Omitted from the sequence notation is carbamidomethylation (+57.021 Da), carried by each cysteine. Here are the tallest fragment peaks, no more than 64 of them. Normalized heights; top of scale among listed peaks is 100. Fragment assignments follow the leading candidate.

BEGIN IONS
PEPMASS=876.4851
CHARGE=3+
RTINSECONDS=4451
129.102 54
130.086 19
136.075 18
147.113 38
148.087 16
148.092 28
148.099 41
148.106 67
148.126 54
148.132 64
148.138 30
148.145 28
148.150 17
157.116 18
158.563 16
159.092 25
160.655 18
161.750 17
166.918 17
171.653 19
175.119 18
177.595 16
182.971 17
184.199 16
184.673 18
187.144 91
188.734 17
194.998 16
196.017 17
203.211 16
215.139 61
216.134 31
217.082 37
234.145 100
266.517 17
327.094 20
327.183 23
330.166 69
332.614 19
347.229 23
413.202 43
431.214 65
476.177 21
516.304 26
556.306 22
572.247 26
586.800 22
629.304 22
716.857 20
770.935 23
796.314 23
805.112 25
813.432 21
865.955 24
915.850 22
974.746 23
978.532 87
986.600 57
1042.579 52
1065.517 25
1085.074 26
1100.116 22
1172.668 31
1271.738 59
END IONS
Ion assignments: 147.113: y1 +K | 234.145: y2 +S | 347.229: y3 +L | 986.600: y9 | 1172.668: y11 +AD | 1271.738: y12 +V | 978.532: y19++ | 1042.579: y20++ +K | 805.112: y23+++ +DTI | 215.139: b2 +TL | 330.166: b3 +D | 431.214: b4 +T | 586.800: b11++ | 129.102: y1-H2O | 130.086: y1-NH3 | 216.134: y2-H2O | 413.202: b4-H2O | 187.144: a2 | 217.082: internal DT | 159.092: imm W
Call: TLDTIKGEGWAAIVADLRGEALLSK
Match probability: 99%
PTMs: none
Elemental formula: C117H195N31O37
Error: +0.2 ppm
Cleavages seen: 12 of 24
Species: Escherichia coli
Neutral mass: 2626.433 Da
Order taken from the database: T1-L2, G7-A11, A12-I13, A15-D16, L17-L22

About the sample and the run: Organism: Escherichia coli. Escherichia coli K12 cells were grown with the photo-reactive amino acid photo-leucine and UV crosslinked in vivo; the membrane fraction was digested and crosslinked peptides enriched by strong cation exchange and size-exclusion chromatography. The crosslinks serve as distance restraints for AlphaLink, a modified AlphaFold2 that integrates experimental contacts into structure prediction. Sample conditions: run type: fraction series; strain: K12; material: cells; treatment: photo-leucine labelling and in-cell UV crosslinking; dose: 0.75 mM photo-leucine; time: 22 h growth; medium: M9 minimal medium with 0.2% glucose; extract: membrane fraction, crosslinked peptides enriched by SCX and SEC; fraction: SCX20_SEC10. The enzyme used for digestion was trypsin. The mass spectrometer used for acquisition was Orbitrap Fusion Lumos.